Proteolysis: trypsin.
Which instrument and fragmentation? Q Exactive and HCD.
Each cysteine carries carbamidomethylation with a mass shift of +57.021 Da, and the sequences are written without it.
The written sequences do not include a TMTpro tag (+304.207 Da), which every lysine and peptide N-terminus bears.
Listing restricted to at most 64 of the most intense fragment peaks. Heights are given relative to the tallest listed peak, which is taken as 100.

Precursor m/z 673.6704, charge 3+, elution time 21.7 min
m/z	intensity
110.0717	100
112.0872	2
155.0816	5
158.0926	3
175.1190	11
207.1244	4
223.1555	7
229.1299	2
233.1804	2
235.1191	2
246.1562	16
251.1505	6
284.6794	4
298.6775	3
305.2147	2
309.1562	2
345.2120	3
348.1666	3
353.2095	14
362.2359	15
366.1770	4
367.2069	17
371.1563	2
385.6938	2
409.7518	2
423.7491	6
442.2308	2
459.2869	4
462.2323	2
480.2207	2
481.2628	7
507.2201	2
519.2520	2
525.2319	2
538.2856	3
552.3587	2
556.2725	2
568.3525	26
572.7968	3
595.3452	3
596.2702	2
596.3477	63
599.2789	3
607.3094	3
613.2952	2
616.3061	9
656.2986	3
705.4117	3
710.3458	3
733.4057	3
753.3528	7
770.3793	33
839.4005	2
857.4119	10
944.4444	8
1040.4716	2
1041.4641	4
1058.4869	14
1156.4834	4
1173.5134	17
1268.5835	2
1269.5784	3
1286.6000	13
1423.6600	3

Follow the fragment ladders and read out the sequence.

In neutral form, the 3+ precursor at m/z 673.6704 has a mass of 2017.989 Da.

y series | from C-terminus | start H2O + H+ (19.018):
y1 175.1190: +156.1012 = R
y2 246.1562: +71.0372 = A
y4 462.2323: +216.0761 = a gap consistent with D + T, or E + S
y5 519.2520: +57.0197 = G
y6 616.3061: +97.0541 = P
y8 770.3793: +154.0732 = a gap consistent with G + P
y9 857.4119: +87.0326 = S
y10 944.4444: +87.0325 = S
y11 1058.4869: +114.0425 = N
y12 1173.5134: +115.0265 = D
y13 1286.6000: +113.0866 = L/I
y14 1423.6600: +137.0600 = H
Last y ion to whole peptide (MH+): 595.34 = a gap consistent with Q + Y, after taking off the terminal +304.21

b series, read from the N-terminus, starting from a proton (1.007):
b1 362.2359: +361.2286 = G with the terminal +304.21
b2 459.2869: +97.0510 = P
b3 596.3477: +137.0608 = H
b4 733.4057: +137.0580 = H

The steps fix GPHHLDNSS[154.0732]PG[216.0761]AR, where a mass stands for residues that they leave open. I and L are not distinguished.

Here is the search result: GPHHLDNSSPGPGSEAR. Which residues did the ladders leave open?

- PG: calculated 154.074, observed 154.0732
- SE: calculated 216.075, observed 216.0761
Calculated mass 2017.989 Da; observed 2017.989 Da.

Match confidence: confident
Peak annotations: 110.0717 is Imm-H, 112.0872 is Imm-R-NH3, 155.0816 is int. PG, 158.0926 is y1-NH3, 175.1190 is y1, 207.1244 is int. PH-CO, 223.1555 is int. HL-CO, 229.1299 is y2-NH3, 235.1191 is int. PH, 246.1562 is y2, 251.1505 is int. HL, 298.6775 is b3++, 305.2147 is whole tag, 309.1562 is int. PGPG, 362.2359 is b1, 366.1770 is int. HLD, 367.2069 is b4++, 371.1563 is int. PGSE, 385.6938 is y8++, 423.7491 is b5++, 459.2869 is b2, 462.2323 is y4, 480.2207 is int. HLDN, 481.2628 is b6++, 519.2520 is y5, 525.2319 is int. PGPGSE, 538.2856 is b7++, 568.3525 is a3, 572.7968 is b8-H2O++, 596.3477 is b3, 599.2789 is y6-NH3, 616.3061 is y6, 656.2986 is y7-NH3, 705.4117 is a4, 733.4057 is b4, 753.3528 is y8-NH3, 770.3793 is y8, 839.4005 is y9-H2O, 857.4119 is y9, 944.4444 is y10, 1040.4716 is y11-H2O, 1041.4641 is y11-NH3, 1058.4869 is y11, 1156.4834 is y12-NH3, 1173.5134 is y12, 1268.5835 is y13-H2O, 1269.5784 is y13-NH3, 1286.6000 is y13, 1423.6600 is y14